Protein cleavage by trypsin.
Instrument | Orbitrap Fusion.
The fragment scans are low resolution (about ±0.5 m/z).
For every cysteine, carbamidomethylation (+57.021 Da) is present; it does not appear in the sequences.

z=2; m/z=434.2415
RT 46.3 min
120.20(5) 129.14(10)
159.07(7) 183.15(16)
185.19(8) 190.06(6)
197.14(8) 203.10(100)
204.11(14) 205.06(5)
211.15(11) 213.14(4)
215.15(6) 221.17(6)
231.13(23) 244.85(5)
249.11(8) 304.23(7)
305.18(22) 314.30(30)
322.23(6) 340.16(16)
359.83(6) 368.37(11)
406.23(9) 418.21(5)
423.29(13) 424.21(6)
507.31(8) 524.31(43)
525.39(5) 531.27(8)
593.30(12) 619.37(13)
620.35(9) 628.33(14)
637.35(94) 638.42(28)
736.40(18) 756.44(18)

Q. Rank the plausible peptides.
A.
#1 MVLTTFR (prob. 99%)

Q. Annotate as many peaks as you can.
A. 120.20 (Imm-F); 203.10 (a2); 213.14 (b2-18); 231.13 (b2); 304.23 (y2-18); 305.18 (y2-17); 322.23 (y2); 359.83 (y6-18(2+)); 406.23 (y3-17); 423.29 (y3); 507.31 (y4-17); 524.31 (y4); 525.39 (y4 isotope); 619.37 (y5-18); 637.35 (y5); 638.42 (y5 isotope); 736.40 (y6)

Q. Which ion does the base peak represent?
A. The peak at m/z 203.10 is the ion a2, which here means the first 2 residues (MV), charge 1+, minus CO.

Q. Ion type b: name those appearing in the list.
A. b2.